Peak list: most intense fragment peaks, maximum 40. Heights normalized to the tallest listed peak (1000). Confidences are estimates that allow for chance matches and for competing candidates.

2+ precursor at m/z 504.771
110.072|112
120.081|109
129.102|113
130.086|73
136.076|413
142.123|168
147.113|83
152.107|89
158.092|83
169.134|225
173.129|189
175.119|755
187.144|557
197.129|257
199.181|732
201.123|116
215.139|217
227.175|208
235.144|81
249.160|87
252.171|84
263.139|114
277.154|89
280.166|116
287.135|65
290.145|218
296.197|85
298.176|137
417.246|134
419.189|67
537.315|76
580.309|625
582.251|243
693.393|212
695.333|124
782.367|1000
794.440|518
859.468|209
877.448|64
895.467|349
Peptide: ILSLYEDR
Estimated confidence: 99%
Other contenders: none in contention
Modifications: none
Molecular formula: C45H73N11O15
Calculated monoisotopic mass: 1007.5288 Da
Backbone bonds with an ion: 6 of 7
Fragment matches:
110.072|112 [n/a]
120.081|109 [n/a]
129.102|113 [n/a]
130.086|73 [n/a]
136.076|413 [imm Y]
142.123|168 [n/a]
147.113|83 [n/a]
152.107|89 [n/a]
158.092|83 [y_1-NH3]
169.134|225 [n/a]
173.129|189 [LS-CO internal]
175.119|755 [y_1]
187.144|557 [n/a]
197.129|257 [n/a]
199.181|732 [a_2]
201.123|116 [LS internal]
215.139|217 [n/a]
227.175|208 [b_2]
235.144|81 [n/a]
249.160|87 [LY-CO internal]
252.171|84 [n/a]
263.139|114 [n/a]
277.154|89 [LY internal]
280.166|116 [n/a]
287.135|65 [n/a]
290.145|218 [y_2]
296.197|85 [b_3-H2O]
298.176|137 [n/a]
417.246|134 [n/a]
419.189|67 [y_3]
537.315|76 [n/a]
580.309|625 [n/a]
582.251|243 [y_4]
693.393|212 [n/a]
695.333|124 [y_5]
782.367|1000 [y_6]
794.440|518 [n/a]
859.468|209 [n/a]
877.448|64 [y_7-H2O]
895.467|349 [n/a]

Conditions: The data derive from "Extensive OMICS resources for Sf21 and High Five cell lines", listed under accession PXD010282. Species in the dataset: Spodoptera frugiperda and Trichoplusia ni. Sample conditions: strain: Sf21; material: cells; extract: tryptic peptides, high pH reversed-phase prefractionated; method: MaxQuant Andromeda peak list, HCD FTMS. Proteins were proteolysed with trypsin. Peaks come from MaxQuant's processed lists, in which most multiply charged fragments are given as 1+.